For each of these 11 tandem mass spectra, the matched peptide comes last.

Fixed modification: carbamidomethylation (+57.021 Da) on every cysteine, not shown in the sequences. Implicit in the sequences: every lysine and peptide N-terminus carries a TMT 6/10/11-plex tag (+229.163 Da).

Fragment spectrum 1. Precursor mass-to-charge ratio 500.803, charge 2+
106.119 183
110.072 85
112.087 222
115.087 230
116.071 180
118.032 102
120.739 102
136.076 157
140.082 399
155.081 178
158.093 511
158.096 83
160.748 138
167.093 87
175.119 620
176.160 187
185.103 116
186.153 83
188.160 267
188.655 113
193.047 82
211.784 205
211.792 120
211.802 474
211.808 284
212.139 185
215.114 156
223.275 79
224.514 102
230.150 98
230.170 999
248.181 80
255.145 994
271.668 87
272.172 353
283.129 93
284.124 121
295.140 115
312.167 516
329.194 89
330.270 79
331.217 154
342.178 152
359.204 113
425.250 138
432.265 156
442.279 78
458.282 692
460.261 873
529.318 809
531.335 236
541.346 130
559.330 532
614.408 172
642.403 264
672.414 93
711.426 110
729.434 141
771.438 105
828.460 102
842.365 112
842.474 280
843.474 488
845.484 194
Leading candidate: TEVIGPR (confident, 99%)
Organism: Drosophila melanogaster; Observed mass: 999.591 Da
Identified fragments: intact tag at 230.170, y2-NH3 at 255.145, b2 at 460.261, y1 at 175.119, b3 at 559.330, y3-NH3 at 312.167, y1-NH3 at 158.093, y2 at 272.172, a3 at 531.335, imm(R-NH3) at 112.087, a2 at 432.265, b1 at 331.217, b5 at 729.434, y4-NH3 at 425.250, y5 at 541.346, b5-H2O at 711.426, b4 at 672.414, y3 at 329.194, y4 at 442.279

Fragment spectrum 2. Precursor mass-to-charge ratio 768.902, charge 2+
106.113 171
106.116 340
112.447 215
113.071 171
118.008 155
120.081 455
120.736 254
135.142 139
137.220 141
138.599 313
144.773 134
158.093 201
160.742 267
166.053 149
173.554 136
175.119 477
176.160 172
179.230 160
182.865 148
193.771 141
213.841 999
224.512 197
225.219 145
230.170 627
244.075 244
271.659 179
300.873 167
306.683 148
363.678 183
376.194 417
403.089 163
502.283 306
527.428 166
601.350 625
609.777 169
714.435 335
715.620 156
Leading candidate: NTGVLFANDSNR (probable, 90%)
Organism: Drosophila melanogaster; Observed mass: 1535.789 Da
Identified fragments: intact tag at 230.170, b4 at 601.350, y1 at 175.119, imm(F) at 120.081, y3 at 376.194, b5 at 714.435, b3 at 502.283, y1-NH3 at 158.093

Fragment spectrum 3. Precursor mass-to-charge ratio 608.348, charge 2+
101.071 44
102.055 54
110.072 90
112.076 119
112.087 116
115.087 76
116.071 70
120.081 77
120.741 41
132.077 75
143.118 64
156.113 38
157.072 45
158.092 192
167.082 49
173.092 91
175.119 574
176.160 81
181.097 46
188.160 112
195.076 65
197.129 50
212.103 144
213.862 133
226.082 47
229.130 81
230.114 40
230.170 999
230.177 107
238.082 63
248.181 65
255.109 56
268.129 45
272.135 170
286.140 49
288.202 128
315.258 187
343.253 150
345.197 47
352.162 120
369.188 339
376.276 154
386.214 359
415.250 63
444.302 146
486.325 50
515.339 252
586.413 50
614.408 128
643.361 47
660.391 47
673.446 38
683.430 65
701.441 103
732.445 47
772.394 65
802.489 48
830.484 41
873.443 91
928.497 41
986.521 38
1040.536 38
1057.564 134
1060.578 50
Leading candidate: ITAVSEPNR (confident, 99%)
Organism: Drosophila melanogaster; Observed mass: 1214.681 Da
Identified fragments: intact tag at 230.170, y1 at 175.119, y3 at 386.214, y3-NH3 at 369.188, b3 at 515.339, y1-NH3 at 158.092, a1 at 315.258, y2-NH3 at 272.135, b1 at 343.253, b2 at 444.302, b4 at 614.408, imm(R-NH3) at 112.087, b5 at 701.441, y8 at 873.443, b5-H2O at 683.430, y7 at 772.394, imm(E) at 102.055, a4 at 586.413, a6 at 802.489, b6 at 830.484, a5 at 673.446

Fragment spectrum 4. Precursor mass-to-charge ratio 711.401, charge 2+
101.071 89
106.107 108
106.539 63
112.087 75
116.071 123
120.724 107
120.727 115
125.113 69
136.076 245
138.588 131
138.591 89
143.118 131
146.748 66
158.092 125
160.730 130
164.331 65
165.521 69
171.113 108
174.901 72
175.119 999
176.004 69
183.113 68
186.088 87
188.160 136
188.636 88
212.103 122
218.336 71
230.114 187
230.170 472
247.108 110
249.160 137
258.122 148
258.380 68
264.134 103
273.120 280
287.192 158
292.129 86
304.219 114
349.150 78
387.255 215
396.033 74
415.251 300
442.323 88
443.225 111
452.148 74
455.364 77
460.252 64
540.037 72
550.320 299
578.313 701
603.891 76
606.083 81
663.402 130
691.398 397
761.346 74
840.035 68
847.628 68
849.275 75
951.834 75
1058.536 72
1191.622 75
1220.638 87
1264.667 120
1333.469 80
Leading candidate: GQYLVTAGLDR (confident, 99%)
Organism: Drosophila melanogaster; Observed mass: 1420.787 Da
Identified fragments: y1 at 175.119, b3 at 578.313, intact tag at 230.170, b4 at 691.398, b2 at 415.251, a3 at 550.320, y2-NH3 at 273.120, imm(Y) at 136.076, a2 at 387.255, int. TAG at 230.114, b1 at 287.192, int. GL-CO at 143.118, a4 at 663.402, y1-NH3 at 158.092, int. TAG-H2O at 212.103, y4-NH3 at 443.225, int. GL at 171.113, int. QY-CO at 264.134, imm(Q) at 101.071, int. QY at 292.129, imm(R-NH3) at 112.087, y4 at 460.252

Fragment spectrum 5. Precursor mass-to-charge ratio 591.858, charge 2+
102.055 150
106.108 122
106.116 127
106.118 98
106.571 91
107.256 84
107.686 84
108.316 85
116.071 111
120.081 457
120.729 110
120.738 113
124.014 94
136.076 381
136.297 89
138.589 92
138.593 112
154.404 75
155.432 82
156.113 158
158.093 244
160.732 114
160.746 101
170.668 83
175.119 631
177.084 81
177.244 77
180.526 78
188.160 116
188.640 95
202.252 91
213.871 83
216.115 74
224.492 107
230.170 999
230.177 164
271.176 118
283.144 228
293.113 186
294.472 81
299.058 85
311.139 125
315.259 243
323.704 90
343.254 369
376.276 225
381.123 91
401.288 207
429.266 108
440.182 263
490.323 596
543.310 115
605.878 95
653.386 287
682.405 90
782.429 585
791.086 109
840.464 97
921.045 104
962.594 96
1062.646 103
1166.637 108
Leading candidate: LFYEIIR (probable, 85%)
Organism: Drosophila melanogaster; Observed mass: 1181.701 Da
Identified fragments: intact tag at 230.170, y1 at 175.119, b2 at 490.323, b4 at 782.429, imm(F) at 120.081, imm(Y) at 136.076, b1 at 343.254, b3 at 653.386, int. FYE at 440.182, y1-NH3 at 158.093, a1 at 315.259, y3 at 401.288, imm(E) at 102.055, y2-NH3 at 271.176, y6 at 840.464

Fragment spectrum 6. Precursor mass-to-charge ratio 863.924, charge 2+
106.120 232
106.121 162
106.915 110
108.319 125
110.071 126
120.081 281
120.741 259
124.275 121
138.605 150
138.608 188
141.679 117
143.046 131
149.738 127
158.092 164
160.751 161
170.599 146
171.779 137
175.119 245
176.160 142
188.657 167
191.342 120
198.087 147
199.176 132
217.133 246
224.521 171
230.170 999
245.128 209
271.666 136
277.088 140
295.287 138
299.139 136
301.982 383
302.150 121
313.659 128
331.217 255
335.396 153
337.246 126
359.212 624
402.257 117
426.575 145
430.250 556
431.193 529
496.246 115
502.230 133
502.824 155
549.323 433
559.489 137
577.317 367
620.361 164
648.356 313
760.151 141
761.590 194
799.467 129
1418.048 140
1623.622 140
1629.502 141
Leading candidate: EAFAPFGEISNCR (probable, 90%)
Organism: Drosophila melanogaster; Observed mass: 1725.833 Da
Identified fragments: intact tag at 230.170, b1 at 359.212, b2 at 430.250, int. PFGE at 431.193, a3 at 549.323, b3 at 577.317, b4 at 648.356, imm(F) at 120.081, a1 at 331.217, y1 at 175.119, y1-NH3 at 158.092, a4 at 620.361, int. PFG at 302.150, a2 at 402.257

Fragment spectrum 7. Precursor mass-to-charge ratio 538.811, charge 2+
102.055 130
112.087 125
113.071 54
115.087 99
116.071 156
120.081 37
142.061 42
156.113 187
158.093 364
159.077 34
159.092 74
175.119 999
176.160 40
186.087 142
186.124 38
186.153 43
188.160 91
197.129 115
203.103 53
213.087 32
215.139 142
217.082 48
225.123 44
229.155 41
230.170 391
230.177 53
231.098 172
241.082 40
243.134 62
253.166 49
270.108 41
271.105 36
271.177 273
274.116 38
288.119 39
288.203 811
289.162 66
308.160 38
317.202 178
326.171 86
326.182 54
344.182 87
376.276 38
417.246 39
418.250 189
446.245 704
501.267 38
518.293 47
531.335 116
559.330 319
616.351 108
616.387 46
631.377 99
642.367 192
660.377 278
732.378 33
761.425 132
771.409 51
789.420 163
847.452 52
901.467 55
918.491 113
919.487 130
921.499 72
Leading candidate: SEITELR (confident, 99%)
Organism: Homo sapiens; Observed mass: 1075.607 Da
Identified fragments: y1 at 175.119, y2 at 288.203, b2 at 446.245, intact tag at 230.170, y1-NH3 at 158.093, b3 at 559.330, b4 at 660.377, y2-NH3 at 271.177, b4-H2O at 642.367, a2 at 418.250, b1 at 317.202, int. TE at 231.098, b5 at 789.420, int. IT at 215.139, a5 at 761.425, imm(E) at 102.055, imm(R-NH3) at 112.087, a3 at 531.335, int. IT-H2O at 197.129, y5 at 631.377, int. EIT at 344.182, int. EIT-H2O at 326.171, int. EI at 243.134, int. TE-CO at 203.103, b5-H2O at 771.409, y4 at 518.293, int. EI-H2O at 225.123, y3 at 417.246, y4-NH3 at 501.267, int. TE-H2O at 213.087

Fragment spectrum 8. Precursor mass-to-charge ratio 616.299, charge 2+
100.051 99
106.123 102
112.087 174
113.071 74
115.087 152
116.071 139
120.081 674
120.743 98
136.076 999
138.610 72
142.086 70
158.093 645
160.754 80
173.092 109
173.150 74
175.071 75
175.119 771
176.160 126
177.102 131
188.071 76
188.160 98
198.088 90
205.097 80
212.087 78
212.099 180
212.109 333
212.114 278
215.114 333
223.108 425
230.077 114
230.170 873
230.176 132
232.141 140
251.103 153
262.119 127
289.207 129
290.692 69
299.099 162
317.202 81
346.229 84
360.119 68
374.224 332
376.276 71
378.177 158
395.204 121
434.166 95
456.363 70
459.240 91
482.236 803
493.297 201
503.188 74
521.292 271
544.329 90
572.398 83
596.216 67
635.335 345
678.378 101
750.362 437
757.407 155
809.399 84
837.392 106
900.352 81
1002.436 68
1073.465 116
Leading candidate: SGFNDSYGR (confident, 99%)
Organism: Drosophila melanogaster; Observed mass: 1230.583 Da
Identified fragments: imm(Y) at 136.076, intact tag at 230.170, y4 at 482.236, y1 at 175.119, imm(F) at 120.081, y1-NH3 at 158.093, b5 at 750.362, int. SY-CO at 223.108, b4 at 635.335, y2-NH3 at 215.114, b2 at 374.224, b3 at 521.292, a3 at 493.297, imm(R-NH3) at 112.087, y3-NH3 at 378.177, int. SY at 251.103, y2 at 232.141, int. GF-CO at 177.102, a1 at 289.207, int. FN at 262.119, y3 at 395.204, int. ND at 230.077, b6 at 837.392, int. GFND at 434.166, a6 at 809.399, a2 at 346.229, b1 at 317.202, int. GF at 205.097

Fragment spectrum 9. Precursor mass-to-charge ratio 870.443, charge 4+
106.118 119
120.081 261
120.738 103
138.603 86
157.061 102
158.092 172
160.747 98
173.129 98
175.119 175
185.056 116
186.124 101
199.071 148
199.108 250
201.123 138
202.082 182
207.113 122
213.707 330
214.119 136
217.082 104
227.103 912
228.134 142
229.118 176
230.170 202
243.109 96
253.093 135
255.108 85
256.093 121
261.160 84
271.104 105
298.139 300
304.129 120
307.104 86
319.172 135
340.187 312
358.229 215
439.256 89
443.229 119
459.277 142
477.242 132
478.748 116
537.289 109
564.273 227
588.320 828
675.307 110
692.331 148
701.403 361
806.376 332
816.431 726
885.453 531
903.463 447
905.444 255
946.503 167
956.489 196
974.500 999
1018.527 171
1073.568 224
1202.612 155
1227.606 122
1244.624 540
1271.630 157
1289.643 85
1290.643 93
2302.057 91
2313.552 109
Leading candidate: QTEIDSAVESLANSSFINVPEIVNQSGTSGR (confident, 99%)
Observed mass: 3477.743 Da
Identified fragments: b7 at 974.500, int. PE at 227.103, b3 at 588.320, b5 at 816.431, y12 at 1244.624, b6-H2O at 885.453, b6 at 903.463, b4 at 701.403, y8 at 806.376, int. PEI at 340.187, imm(F) at 120.081, y9 at 905.444, int. PE-CO at 199.108, y6 at 564.273, b8 at 1073.568, b1 at 358.229, intact tag at 230.170, b7-H2O at 956.489, int. NS at 202.082, int. ID at 229.118, y1 at 175.119, y1-NH3 at 158.092, y10 at 1018.527, a7 at 946.503, b10-H2O at 1271.630, b9 at 1202.612, y7 at 692.331, int. ES-H2O at 199.071, int. IN at 228.134, b2 at 459.277, int. SL at 201.123, int. NV at 214.119, y3 at 319.172, y5 at 477.242, y12-NH3 at 1227.606, y7-NH3 at 675.307, int. ES at 217.082, int. NV-CO at 186.124, int. SL-CO at 173.129, int. NQ at 243.109, b10 isotope at 1290.643, int. VPEI at 439.256, b10 at 1289.643, int. FI at 261.160

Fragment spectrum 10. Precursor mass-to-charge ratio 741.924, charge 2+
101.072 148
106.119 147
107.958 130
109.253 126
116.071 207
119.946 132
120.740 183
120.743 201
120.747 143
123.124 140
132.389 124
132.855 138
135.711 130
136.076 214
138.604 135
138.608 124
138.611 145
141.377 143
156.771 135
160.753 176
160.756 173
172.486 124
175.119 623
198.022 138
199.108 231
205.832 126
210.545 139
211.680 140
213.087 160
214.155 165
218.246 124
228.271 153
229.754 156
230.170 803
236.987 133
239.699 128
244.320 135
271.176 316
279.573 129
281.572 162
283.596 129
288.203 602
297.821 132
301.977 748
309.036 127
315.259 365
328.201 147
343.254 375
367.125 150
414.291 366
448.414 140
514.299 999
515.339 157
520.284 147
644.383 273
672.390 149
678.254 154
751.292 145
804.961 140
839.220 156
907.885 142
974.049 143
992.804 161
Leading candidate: LATELPDPELR (confident, 99%)
Organism: Drosophila melanogaster; Observed mass: 1481.833 Da
Identified fragments: y4 at 514.299, intact tag at 230.170, y1 at 175.119, y2 at 288.203, b1 at 343.254, b2 at 414.291, a1 at 315.259, y2-NH3 at 271.176, b4 at 644.383, b3 at 515.339

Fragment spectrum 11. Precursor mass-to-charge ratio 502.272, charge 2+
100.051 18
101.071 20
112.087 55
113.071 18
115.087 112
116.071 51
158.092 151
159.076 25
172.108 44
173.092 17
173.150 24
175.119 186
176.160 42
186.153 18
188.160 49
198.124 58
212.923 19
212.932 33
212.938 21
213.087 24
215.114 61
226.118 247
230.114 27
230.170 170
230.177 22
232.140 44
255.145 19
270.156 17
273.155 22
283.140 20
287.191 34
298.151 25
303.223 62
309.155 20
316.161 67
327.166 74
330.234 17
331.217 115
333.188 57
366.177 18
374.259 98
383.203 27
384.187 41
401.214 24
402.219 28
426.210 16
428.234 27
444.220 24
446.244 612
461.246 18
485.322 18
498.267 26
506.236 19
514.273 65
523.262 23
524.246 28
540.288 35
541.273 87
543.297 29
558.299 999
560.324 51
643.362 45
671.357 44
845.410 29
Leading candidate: TDPQTGR (confident, 99%)
Organism: Drosophila melanogaster; Observed mass: 1002.529 Da
Identified fragments: y5 at 558.299, b2 at 446.244, int. PQ at 226.118, y1 at 175.119, intact tag at 230.170, y1-NH3 at 158.092, b1 at 331.217, y5-NH3 at 541.273, int. PQT at 327.166, y3-NH3 at 316.161, a1 at 303.223, y2-NH3 at 215.114, int. PQ-CO at 198.124, y3 at 333.188, imm(R-NH3) at 112.087, a4 at 643.362, b4 at 671.357, y2 at 232.140, int. PQTG at 384.187, y5-H2O at 540.288, b3 at 543.297, b2-H2O at 428.234, int. QT at 230.114, int. TG at 159.076, y4-NH3 at 444.220, int. DP at 213.087, imm(Q) at 101.071, int. PQT-H2O at 309.155, y4 at 461.246

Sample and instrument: In terms of species, the sample is from Drosophila melanogaster. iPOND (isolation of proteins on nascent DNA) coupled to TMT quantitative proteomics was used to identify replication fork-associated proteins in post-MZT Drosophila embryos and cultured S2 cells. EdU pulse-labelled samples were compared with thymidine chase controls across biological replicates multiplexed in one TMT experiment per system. Experimental condition: material: whole embryos; time: 3-5 h after egg laying (post-MZT); extract: iPOND streptavidin pull-down of EdU-labelled nascent chromatin; multiplexed conditions: EdU pulse and thymidine chase replicates. Digestion: trypsin. Fragment ions were generated by HCD.